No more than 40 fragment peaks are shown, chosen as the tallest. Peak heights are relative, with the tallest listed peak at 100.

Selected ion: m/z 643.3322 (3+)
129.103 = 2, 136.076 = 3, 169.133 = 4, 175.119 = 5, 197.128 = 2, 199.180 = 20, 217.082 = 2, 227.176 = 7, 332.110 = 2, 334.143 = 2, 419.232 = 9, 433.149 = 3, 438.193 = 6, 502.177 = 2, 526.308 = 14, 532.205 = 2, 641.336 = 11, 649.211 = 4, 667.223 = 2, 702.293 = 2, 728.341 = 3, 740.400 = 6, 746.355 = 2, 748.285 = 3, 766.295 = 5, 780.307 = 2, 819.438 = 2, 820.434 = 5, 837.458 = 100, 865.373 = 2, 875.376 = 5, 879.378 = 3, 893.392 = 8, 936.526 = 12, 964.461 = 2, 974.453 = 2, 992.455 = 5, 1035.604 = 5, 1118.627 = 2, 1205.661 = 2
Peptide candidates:
- LLDTDTSM[Oxidation]VVPVDTHIR	firm
Mods: oxidation on M8 | Chemical formula: C82H138N22O29S | Error: +1.4 ppm | Bonds covered: 9 of 16 | Source protein: Cytochrome c oxidase subunit 2 (COX2, P00410) | Location: 160-176 | Protein's organism: Saccharomyces cerevisiae | Measured neutral mass: 1926.975 Da
Explained peaks:
129.103 = 2 <?>, 136.076 = 3 <?>, 169.133 = 4 <int(VP-CO)>, 175.119 = 5 <y1>, 197.128 = 2 <int(VP)>, 199.180 = 20 <a2>, 217.082 = 2 <int(DT)>, 227.176 = 7 <b2>, 332.110 = 2 <int(DTD)>, 334.143 = 2 <int(SM[Oxidation]V)>, 419.232 = 9 <y7²⁺>, 433.149 = 3 <?>, 438.193 = 6 <?>, 502.177 = 2 <?>, 526.308 = 14 <y4>, 532.205 = 2 <?>, 641.336 = 11 <y5>, 649.211 = 4 <?>, 667.223 = 2 <?>, 702.293 = 2 <?>, 728.341 = 3 <b7-H2O>, 740.400 = 6 <y6>, 746.355 = 2 <b7>, 748.285 = 3 <?>, 766.295 = 5 <?>, 780.307 = 2 <?>, 819.438 = 2 <?>, 820.434 = 5 <y7-NH3>, 837.458 = 100 <y7>, 865.373 = 2 <?>, 875.376 = 5 <b8-H2O>, 879.378 = 3 <?>, 893.392 = 8 <b8>, 936.526 = 12 <y8>, 964.461 = 2 <a9>, 974.453 = 2 <b9-H2O>, 992.455 = 5 <b9>, 1035.604 = 5 <?>, 1118.627 = 2 <y10-CH4SO>, 1205.661 = 2 <y11-CH4SO>

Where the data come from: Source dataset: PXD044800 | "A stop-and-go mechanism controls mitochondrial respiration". Sample from Saccharomyces cerevisiae. Recorded for this sample: material: mitochondria. The protein sample was treated with trypsin for digestion. Mass spectrometer: Orbitrap Exploris 480.